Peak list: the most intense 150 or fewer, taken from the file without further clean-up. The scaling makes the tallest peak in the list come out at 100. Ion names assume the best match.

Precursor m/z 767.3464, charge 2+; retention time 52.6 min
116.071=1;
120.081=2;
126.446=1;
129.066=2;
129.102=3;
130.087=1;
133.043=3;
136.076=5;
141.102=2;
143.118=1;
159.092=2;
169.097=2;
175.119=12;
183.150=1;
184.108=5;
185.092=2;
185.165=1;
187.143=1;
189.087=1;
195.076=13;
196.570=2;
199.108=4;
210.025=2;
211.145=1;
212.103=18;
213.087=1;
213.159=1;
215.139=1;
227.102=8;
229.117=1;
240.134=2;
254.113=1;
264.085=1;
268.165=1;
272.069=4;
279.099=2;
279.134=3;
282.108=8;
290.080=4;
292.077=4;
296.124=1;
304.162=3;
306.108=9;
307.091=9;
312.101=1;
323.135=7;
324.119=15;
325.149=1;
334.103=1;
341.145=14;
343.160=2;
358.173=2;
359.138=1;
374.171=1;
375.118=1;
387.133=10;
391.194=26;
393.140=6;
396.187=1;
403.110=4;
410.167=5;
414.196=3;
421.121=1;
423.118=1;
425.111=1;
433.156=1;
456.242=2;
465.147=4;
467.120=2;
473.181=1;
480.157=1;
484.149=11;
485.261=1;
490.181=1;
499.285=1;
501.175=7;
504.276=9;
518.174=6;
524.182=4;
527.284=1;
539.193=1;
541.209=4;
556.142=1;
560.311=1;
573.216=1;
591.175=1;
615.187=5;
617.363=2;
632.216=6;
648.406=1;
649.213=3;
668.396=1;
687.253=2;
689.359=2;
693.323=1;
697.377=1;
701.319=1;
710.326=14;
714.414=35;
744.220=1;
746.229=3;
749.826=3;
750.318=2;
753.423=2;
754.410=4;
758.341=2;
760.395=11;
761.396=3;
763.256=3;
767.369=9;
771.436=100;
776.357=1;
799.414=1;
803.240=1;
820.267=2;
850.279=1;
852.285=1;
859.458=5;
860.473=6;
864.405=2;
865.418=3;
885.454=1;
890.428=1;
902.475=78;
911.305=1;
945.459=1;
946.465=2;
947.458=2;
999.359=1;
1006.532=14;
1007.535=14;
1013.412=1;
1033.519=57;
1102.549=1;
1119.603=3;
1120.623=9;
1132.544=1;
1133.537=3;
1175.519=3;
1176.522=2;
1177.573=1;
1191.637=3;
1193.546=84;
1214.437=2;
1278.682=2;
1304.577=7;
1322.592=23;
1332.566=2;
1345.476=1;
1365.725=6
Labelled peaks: 175.119 -> y1 +R, 304.162 -> y2 +E, 391.194 -> y3 +S, 504.276 -> y4 +I, 617.363 -> y5 +L, 714.414 -> y6 +P, 771.436 -> y7 +G, 902.475 -> y8 +M, 1033.519 -> y9 +M, 1193.546 -> y10 +C[+57.0215], 1322.592 -> y11 +E, 710.326 -> y12(2+) +P, 212.103 -> b2 +NP, 341.145 -> b3 +E, 501.175 -> b4 +C[+57.0215], 632.216 -> b5 +M, 763.256 -> b6 +M, 374.171 -> y3-NH3, 753.423 -> y7-H2O, 754.410 -> y7-NH3, 885.454 -> y8-NH3, 1304.577 -> y11-H2O, 701.319 -> y12-H2O(2+), 195.076 -> b2-NH3, 323.135 -> b3-H2O, 324.119 -> b3-NH3, 484.149 -> b4-NH3, 615.187 -> b5-NH3, 746.229 -> b6-NH3, 184.108 -> a2, 473.181 -> a4, 758.341 -> precursor-H2O(2+), 183.150 -> int. PL-CO, 199.108 -> int. PE-CO, 211.145 -> int. PL, 227.102 -> int. PE, 264.085 -> int. C[+57.0215]M-CO, 268.165 -> int. GPL, 272.069 -> int. EC[+57.0215]-H2O, 290.080 -> int. EC[+57.0215], 292.077 -> int. C[+57.0215]M, 387.133 -> int. PEC[+57.0215], 403.110 -> int. EC[+57.0215]M-H2O, 421.121 -> int. EC[+57.0215]M, 423.118 -> int. C[+57.0215]MM, 518.174 -> int. PEC[+57.0215]M, 649.213 -> int. PEC[+57.0215]MM, 133.043 -> imm. C(cam)
ID: NPEC[+57.0215]MMGPLISER (prob. 99%)
Modifications: carbamidomethylation on C4
Chemical formula: C62H104N18O21S3
Theoretical neutral mass: 1532.6786 Da
Error: -0.2 ppm
Intensity explained: 71%
Bonds covered: 12 of 12
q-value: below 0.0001
Organism: Sordaria macrospora
Precursor neutral mass: 1532.678 Da
Likely also present: APSSAIFVAESAGAVR, 2+, precursor 766.91. Ions: 169.097 -> b2, 343.160 -> b4, 414.196 -> b5, 527.284 -> b6, 560.311 -> y6, 689.359 -> y7, 760.395 -> y8, 859.458 -> y9, 1006.532 -> y10

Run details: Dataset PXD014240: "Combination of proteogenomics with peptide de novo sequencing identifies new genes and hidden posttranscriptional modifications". The specimen is from Sordaria macrospora. Sample conditions: strain: R19027 (wild type); genotype: wild type; genome: PRJNA391581; material: mycelium; time: 7 days; medium: BMM liquid medium; method: trypsin digestion, pH 8. Protein cleavage by trypsin.